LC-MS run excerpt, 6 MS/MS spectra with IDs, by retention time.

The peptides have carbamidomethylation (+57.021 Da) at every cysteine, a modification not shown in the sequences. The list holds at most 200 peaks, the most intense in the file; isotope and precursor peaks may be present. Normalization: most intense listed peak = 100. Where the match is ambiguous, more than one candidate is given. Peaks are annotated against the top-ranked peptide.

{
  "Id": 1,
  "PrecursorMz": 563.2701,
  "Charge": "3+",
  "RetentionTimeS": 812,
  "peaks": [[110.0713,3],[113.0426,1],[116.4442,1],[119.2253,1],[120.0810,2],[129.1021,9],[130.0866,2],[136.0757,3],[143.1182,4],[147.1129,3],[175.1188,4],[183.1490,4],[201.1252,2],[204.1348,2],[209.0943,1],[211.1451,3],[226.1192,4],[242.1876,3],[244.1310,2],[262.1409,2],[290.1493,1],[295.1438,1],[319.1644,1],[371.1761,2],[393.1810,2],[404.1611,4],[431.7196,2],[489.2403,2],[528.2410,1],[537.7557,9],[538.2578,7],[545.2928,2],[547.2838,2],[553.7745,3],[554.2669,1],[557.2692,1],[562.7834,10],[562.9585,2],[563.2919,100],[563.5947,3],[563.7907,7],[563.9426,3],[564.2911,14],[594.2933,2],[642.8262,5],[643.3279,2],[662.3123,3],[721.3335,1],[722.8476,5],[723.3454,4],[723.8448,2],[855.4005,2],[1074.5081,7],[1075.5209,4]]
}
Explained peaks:
175.12,y1
183.15,internal-PL-CO
201.13,internal-SL
211.15,internal-PL
226.12,b2-H2O
244.13,b2
290.15,y2
371.18,internal-CPL
404.16,b3
431.72,y7²⁺
489.24,y8²⁺
537.76,y9²⁺
538.26,y9²⁺ 13C
547.28,y4
557.27,precursor-H2O³⁺
594.29,y10²⁺
642.83,y11²⁺
643.33,y11²⁺ 13C
662.31,y5
722.85,y12²⁺
723.35,y12²⁺ 13C
723.84,y12²⁺ 13C2
1074.51,y9
1075.52,y9 13C
Rank 1: DKCPLPDSLDKEDR
Confidence: 0.99

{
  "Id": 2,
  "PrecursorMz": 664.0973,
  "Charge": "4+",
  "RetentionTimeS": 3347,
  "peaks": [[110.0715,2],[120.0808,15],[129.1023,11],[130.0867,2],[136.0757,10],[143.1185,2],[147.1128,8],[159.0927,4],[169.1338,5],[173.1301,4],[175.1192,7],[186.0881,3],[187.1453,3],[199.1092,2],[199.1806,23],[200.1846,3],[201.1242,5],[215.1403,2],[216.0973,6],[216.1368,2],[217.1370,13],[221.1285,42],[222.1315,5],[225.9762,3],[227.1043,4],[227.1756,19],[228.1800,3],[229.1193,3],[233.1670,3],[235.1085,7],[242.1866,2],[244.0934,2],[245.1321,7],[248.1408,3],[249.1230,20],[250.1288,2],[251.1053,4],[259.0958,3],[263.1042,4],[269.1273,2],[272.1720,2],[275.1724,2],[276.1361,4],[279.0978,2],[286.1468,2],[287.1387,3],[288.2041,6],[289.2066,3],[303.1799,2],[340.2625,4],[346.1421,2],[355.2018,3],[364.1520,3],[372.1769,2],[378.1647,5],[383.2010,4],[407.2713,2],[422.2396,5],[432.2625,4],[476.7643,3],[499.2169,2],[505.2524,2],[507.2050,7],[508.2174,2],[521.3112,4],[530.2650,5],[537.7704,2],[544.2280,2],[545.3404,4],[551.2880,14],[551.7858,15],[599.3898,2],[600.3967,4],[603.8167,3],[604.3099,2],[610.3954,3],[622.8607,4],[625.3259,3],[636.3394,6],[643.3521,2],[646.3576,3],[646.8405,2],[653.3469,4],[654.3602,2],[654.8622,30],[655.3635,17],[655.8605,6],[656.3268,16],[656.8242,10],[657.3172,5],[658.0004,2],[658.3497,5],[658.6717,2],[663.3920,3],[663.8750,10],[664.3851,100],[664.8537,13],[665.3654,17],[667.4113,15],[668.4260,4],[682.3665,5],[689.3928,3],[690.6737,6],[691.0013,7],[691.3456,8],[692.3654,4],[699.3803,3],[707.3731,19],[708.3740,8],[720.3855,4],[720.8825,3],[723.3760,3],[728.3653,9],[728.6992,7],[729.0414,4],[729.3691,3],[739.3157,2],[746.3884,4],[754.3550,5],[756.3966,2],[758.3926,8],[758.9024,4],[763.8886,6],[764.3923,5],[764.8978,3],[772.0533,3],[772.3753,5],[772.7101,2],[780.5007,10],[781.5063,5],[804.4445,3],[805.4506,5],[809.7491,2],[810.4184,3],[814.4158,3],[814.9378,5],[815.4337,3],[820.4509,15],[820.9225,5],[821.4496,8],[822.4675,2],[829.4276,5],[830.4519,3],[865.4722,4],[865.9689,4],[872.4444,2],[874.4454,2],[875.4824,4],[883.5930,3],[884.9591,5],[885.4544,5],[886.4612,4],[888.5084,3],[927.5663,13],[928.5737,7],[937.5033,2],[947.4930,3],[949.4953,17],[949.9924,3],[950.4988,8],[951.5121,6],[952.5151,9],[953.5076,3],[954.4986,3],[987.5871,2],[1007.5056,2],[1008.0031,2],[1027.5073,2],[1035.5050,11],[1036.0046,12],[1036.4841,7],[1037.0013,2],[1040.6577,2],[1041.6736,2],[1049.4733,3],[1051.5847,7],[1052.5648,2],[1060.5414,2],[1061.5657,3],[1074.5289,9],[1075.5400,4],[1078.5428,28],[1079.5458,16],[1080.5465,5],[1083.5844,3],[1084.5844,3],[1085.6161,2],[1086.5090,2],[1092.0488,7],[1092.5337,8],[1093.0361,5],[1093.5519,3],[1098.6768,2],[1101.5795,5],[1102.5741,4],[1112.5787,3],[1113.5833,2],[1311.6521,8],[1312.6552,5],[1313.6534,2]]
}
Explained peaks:
110.07,immonium H
136.08,immonium Y
175.12,y1
199.18,a2
200.18,a2 13C
227.18,b2
228.18,b2 13C
340.26,b3
625.33,y5
656.33,y11²⁺
656.82,y11²⁺ 13C
690.67,y18³⁺
720.39,b13²⁺
720.88,b13²⁺ 13C
728.37,y19³⁺
728.70,y19³⁺ 13C
754.36,y6
763.89,y13²⁺
764.39,y13²⁺ 13C
764.90,y13²⁺ 13C2
772.05,y20³⁺
809.75,y21³⁺
820.45,y14²⁺
884.96,y15²⁺
885.45,y15²⁺ 13C
949.50,y16²⁺
949.99,y16²⁺ 13C
954.50,y8
1035.51,y18²⁺
1036.00,y18²⁺ 13C
1092.05,y19²⁺
1311.65,y11
1312.66,y11 13C
1313.65,y11 13C2
Rank 1: LLLMLGDEELSKPPYSIENQAHR
Confidence: 0.99
Probably co-isolated: TFEEIADVFQK (2+), giving y1 147.11, b2 249.12, y2 275.17, y3 422.24, y4 521.31, y5 636.34, y6 707.37, y9 1078.54

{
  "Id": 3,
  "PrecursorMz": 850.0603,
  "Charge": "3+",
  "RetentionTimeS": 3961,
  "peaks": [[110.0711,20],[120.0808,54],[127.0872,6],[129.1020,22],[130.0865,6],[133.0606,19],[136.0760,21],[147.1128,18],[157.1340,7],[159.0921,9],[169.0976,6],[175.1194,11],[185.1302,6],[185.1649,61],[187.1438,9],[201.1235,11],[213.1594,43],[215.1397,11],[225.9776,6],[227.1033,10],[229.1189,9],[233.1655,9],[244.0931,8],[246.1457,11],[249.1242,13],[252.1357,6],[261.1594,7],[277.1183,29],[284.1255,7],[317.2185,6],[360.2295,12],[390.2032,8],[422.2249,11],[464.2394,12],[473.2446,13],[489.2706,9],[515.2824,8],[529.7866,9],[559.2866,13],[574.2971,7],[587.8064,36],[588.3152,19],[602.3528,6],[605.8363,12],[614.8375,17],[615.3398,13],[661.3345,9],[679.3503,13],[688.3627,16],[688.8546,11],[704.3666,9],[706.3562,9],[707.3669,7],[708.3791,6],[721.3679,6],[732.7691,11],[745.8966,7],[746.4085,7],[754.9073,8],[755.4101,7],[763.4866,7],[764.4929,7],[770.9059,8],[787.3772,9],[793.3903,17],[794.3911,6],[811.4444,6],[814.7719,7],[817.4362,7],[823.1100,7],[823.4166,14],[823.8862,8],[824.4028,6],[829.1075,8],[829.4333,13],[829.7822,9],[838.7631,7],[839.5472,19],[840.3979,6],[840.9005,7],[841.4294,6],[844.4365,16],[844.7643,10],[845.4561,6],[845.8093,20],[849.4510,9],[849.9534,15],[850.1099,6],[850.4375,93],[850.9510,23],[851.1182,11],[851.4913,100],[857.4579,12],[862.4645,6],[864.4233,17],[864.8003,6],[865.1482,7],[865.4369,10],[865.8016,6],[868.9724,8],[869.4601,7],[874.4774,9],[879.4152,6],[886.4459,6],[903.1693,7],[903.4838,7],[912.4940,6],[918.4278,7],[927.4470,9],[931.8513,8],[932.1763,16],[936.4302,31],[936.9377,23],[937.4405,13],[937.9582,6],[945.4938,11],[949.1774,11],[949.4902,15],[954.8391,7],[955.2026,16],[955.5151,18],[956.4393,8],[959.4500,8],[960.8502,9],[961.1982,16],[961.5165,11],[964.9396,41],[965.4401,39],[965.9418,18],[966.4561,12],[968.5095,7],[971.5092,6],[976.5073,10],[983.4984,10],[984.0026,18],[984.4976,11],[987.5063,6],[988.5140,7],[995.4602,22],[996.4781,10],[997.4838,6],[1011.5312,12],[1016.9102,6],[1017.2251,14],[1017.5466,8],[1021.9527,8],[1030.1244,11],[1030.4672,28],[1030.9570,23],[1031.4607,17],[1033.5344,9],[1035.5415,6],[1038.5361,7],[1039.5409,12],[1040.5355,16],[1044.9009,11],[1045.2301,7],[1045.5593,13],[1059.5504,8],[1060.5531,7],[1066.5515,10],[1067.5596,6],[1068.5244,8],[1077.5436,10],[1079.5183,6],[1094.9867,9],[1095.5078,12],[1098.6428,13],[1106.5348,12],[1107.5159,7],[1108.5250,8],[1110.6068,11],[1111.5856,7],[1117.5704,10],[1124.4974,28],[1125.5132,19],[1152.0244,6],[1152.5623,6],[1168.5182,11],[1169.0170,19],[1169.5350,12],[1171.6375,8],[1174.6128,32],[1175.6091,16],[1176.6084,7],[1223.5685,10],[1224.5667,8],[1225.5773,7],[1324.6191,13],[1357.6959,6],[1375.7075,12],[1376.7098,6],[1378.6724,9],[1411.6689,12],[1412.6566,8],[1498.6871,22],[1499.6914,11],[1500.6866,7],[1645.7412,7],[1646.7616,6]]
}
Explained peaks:
110.07,immonium H
120.08,immonium F
129.10,y1-H2O
130.09,y1-NH3
147.11,y1
159.09,y3-H2O²⁺
185.16,a2
213.16,b2
284.13,internal-GPE
360.23,b3
390.20,internal-LFE
422.22,y4
489.27,b4
559.29,y5
706.36,y6
793.39,y7
794.39,y7 13C
864.42,y8
936.43,y17²⁺
936.94,y17²⁺ 13C
937.44,y17²⁺ 13C2
956.44,y18-NH3²⁺
964.94,y18²⁺
965.44,y18²⁺ 13C
965.94,y18²⁺ 13C2
995.46,y9
1021.95,y19-NH3²⁺
1030.47,y19²⁺
1094.99,y20²⁺
1107.52,b20²⁺
1124.50,y10
1168.52,y21²⁺
1169.02,y21²⁺ 13C
1223.57,y11
1224.57,y11 13C
1225.58,y11 13C2
1324.62,y12
1411.67,y13
1498.69,y14
1499.69,y14 13C
1500.69,y14 13C2
1645.74,y15
Rank 1: VLFEMGPEFSSTVEMASFHSTSK
Confidence: 0.99
Probably co-isolated: EVHDLLHTLLGM[+15.9949]PTNM[+15.9949]LGEVAVK (3+), giving b2 229.12, y3 317.22, y6 602.35, b7 844.44, y11 1174.61, b12 1375.71, y13 1378.67

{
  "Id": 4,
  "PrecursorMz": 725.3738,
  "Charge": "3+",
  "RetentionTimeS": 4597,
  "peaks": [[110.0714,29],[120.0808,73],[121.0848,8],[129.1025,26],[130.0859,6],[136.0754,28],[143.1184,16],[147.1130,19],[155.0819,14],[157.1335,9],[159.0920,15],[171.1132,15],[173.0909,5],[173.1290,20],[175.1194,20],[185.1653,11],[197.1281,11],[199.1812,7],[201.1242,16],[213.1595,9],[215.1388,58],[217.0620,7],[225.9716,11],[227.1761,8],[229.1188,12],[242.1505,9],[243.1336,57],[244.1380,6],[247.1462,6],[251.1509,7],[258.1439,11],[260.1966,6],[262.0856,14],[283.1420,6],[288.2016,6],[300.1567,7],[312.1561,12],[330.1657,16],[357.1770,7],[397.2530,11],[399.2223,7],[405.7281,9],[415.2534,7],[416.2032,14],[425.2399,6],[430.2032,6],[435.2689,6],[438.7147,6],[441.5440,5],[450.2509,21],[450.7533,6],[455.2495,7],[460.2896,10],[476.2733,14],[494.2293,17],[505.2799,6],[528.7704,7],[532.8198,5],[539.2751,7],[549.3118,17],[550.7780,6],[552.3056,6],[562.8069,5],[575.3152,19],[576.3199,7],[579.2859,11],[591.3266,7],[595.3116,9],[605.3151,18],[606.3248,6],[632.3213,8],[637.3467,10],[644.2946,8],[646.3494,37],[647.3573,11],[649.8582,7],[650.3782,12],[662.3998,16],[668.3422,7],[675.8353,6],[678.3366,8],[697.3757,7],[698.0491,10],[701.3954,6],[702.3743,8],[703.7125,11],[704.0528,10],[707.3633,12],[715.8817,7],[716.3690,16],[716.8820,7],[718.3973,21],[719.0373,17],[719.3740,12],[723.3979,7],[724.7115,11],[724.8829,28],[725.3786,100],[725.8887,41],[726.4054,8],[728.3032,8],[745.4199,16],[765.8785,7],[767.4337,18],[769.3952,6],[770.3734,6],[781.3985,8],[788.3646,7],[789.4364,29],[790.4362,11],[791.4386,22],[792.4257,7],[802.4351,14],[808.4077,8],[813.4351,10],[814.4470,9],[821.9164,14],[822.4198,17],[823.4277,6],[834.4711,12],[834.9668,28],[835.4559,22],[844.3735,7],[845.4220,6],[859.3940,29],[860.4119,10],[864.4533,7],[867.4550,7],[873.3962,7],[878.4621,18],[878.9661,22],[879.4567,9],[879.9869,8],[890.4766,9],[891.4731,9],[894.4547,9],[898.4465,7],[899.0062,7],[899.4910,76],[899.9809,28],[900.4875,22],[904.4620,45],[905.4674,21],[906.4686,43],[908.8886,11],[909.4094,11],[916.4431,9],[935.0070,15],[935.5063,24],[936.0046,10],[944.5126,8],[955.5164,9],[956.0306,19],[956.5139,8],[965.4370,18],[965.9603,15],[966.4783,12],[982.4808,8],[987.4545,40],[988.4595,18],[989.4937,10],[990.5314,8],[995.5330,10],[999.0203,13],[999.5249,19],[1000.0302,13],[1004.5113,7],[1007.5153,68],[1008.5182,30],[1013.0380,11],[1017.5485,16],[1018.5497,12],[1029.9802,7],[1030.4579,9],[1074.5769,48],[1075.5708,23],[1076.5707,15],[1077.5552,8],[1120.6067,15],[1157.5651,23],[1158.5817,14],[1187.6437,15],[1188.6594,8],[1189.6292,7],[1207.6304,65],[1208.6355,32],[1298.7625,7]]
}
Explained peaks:
110.07,immonium H
129.10,y1-H2O
130.09,y1-NH3
136.08,immonium Y
147.11,y1
155.08,b2-H2O
173.09,b2
258.14,y2-H2O
300.16,internal-LDA
312.16,internal-LES-H2O
330.17,internal-LES
357.18,internal-GLDA
399.22,internal-LGLD
430.20,b8²⁺
476.27,y4
494.23,b9²⁺
550.78,b10²⁺
579.29,b11²⁺
605.32,y5
718.40,y6
728.30,b7-H2O
789.44,y7
790.44,y7 13C
859.39,b8
904.46,y8
905.47,y8 13C
987.45,b9
988.46,b9 13C
999.52,y9-H2O
1017.55,y9
1018.55,y9 13C
1074.58,y10
1075.57,y10 13C
1076.57,y10 13C2
1157.57,b11
1187.64,y11
Rank 1: ATGDHTYLQLGLDALESIEK
Confidence: 0.99

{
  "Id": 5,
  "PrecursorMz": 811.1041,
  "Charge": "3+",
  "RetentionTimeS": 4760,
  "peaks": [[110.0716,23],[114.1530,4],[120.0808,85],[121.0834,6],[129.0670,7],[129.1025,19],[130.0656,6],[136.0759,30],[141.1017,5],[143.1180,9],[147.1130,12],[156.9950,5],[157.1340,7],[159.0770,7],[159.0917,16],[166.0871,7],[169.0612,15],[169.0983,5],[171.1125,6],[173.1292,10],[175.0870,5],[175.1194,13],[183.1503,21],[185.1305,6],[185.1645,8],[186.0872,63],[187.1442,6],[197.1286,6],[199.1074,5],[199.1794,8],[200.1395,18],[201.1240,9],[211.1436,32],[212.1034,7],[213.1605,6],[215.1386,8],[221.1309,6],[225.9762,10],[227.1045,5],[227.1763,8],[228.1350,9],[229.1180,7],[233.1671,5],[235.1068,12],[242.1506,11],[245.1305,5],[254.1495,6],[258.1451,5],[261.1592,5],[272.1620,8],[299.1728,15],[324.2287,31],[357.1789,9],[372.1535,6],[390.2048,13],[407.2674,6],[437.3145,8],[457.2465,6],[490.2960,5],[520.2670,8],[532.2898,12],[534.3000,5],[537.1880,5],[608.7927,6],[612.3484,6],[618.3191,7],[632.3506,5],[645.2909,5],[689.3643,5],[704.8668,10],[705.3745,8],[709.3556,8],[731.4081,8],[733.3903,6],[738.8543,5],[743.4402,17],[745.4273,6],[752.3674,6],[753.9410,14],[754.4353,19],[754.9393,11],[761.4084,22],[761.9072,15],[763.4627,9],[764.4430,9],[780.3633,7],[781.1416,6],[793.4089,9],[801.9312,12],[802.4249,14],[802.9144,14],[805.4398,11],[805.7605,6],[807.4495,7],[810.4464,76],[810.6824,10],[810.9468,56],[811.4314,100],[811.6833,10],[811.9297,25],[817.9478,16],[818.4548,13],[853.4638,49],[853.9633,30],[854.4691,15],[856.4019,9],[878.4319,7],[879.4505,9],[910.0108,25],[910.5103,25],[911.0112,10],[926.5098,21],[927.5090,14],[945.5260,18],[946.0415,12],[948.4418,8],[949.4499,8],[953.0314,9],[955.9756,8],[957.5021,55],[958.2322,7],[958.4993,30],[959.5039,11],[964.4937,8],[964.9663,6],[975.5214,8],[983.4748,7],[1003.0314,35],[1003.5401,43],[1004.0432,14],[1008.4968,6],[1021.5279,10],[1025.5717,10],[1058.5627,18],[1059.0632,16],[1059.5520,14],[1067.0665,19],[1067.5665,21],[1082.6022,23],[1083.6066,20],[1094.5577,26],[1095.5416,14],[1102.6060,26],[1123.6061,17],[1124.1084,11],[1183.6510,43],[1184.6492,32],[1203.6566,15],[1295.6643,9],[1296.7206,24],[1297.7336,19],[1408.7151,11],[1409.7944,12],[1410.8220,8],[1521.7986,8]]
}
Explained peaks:
110.07,immonium H
169.06,b2-NH3
175.12,y1
186.09,b2
299.17,b3
357.18,internal-IQD
390.20,y3
618.32,y5
704.87,y12²⁺
705.37,y12²⁺ 13C
709.36,b7-NH3
731.41,y6
761.41,y13²⁺
761.91,y13²⁺ 13C
805.44,precursor-NH3³⁺
817.95,y14²⁺
818.45,y14²⁺ 13C
853.46,y15²⁺
853.96,y15²⁺ 13C
854.47,y15²⁺ 13C2
910.01,y16²⁺
910.51,y16²⁺ 13C
911.01,y16²⁺ 13C2
945.53,y17²⁺
957.50,y8
958.50,y8 13C
959.50,y8 13C2
1003.03,y18²⁺
1003.54,y18²⁺ 13C
1004.04,y18²⁺ 13C2
1058.56,y19-NH3²⁺
1059.06,y19-NH3²⁺ 13C
1067.07,y19²⁺
1067.57,y19²⁺ 13C
1094.56,y9
1123.61,y20²⁺
1124.11,y20²⁺ 13C
1408.72,y12
1521.80,y13
Rank 1: GQIQDAIALINSLHPELLDTNR
Confidence: 0.99
Probably co-isolated: IPIITGVYYIVGGVR (2+), giving b2 211.14, b3 324.23, b4 437.31, y8 926.51, y9 1025.57, y10 1082.60, y11 1183.65

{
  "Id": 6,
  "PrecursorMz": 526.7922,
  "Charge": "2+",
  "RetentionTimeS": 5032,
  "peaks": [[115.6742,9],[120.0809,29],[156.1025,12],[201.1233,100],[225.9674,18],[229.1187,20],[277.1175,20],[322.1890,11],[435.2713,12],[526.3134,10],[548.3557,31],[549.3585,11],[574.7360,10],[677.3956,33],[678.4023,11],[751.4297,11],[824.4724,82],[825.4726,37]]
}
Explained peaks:
120.08,immonium F
201.12,a2
229.12,b2
277.12,internal-FE
322.19,y2
435.27,y3
548.36,y4
549.36,y4 13C
677.40,y5
678.40,y5 13C
824.47,y6
825.47,y6 13C
Rank 1: DIFELLFR
Confidence: 0.99

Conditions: Sample organism: Scophthalmus maximus. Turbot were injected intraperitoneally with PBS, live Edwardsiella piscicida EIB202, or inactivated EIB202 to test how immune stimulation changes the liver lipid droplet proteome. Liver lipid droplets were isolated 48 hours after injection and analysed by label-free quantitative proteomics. Liver homogenised in sucrose buffer, lipid droplets purified by ultracentrifugation and washing, proteins extracted; 4D label-free LC-MS/MS on Q Exactive HF. Recorded for this sample: material: liver lipid droplets; time: 48 hours post-injection; treatment: PBS injection (control). Digestion enzyme: trypsin. Instrument: Q Exactive HF; fragmentation: HCD.